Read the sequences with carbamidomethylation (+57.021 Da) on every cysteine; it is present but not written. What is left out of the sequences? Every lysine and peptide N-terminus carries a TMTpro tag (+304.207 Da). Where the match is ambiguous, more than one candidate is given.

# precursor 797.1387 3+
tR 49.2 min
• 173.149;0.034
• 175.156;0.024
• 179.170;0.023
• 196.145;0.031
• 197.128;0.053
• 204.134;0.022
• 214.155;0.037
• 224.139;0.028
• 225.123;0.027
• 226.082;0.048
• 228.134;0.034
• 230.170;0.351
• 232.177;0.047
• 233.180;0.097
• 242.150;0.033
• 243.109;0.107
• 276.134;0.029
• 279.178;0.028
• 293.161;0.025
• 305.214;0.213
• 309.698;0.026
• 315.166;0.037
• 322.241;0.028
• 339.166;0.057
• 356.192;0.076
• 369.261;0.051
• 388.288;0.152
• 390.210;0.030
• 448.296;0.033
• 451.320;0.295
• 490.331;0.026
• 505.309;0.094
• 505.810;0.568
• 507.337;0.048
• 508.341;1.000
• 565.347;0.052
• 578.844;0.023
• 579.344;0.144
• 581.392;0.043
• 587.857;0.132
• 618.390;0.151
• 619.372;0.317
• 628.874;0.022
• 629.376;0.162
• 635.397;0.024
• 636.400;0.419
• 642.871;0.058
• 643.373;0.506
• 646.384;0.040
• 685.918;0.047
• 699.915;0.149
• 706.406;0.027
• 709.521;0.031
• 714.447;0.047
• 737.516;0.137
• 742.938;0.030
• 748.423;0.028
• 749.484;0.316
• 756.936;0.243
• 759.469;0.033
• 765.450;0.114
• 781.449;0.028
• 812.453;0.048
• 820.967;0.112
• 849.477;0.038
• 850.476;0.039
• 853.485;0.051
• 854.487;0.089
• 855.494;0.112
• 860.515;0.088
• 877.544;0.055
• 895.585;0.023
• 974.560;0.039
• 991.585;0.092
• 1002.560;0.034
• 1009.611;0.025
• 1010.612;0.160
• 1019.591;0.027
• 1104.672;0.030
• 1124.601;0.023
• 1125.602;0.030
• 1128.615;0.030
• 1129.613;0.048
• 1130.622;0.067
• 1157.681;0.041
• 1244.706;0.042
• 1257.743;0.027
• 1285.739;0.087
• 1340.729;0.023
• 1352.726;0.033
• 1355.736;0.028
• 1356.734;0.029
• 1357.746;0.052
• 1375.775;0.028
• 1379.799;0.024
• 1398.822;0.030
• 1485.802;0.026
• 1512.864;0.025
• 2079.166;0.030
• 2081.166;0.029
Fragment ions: 451.320: y1 +K | 508.341: y2 +G | 636.400: y3 +Q | 749.484: y4 +L | 877.544: y5 +Q | 991.585: y6 +N | 1104.672: y7 +L | 1379.799: y9 +FQ | 737.516: b1 +K | 369.261: b1(2+) | 895.585: b3 +GT | 448.296: b3(2+) | 1010.612: b4 +D | 505.810: b4(2+) | 1157.681: b5 +F | 579.344: b5(2+) | 1285.739: b6 +Q | 643.373: b6(2+) | 1398.822: b7 +L | 699.915: b7(2+) | 1512.864: b8 +N | 756.936: b8(2+) | 820.967: b9(2+) +Q | 490.331: y2-H2O | 618.390: y3-H2O | 619.372: y3-NH3 | 860.515: y5-NH3 | 974.560: y6-NH3 | 748.423: b8-NH3(2+) | 812.453: b9-NH3(2+) | 709.521: a1 | 1257.743: a6 | 214.155: int(QL-CO) | 228.134: int(LN) | 242.150: int(QL) | 243.109: int(NQ) | 276.134: int(FQ) | 356.192: int(QLN) | 305.214: whole tag
Interpretation: KGTDFQLNQLQGK
Est. probability: 99%
Modifications: only the fixed ones
Precursor mass error: -0.2 ppm
Share of listed intensity explained: 65%
Measured neutral mass: 2388.394 Da
Residues whose order the peaks leave open: G2-T3

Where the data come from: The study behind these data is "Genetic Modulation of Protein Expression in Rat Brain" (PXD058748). The sample was sourced from Rattus norvegicus. Experimental condition: material: whole brain. Enzyme used for proteolysis: trypsin. The fragmentation method was HCD, and the measurements were made on Orbitrap Fusion.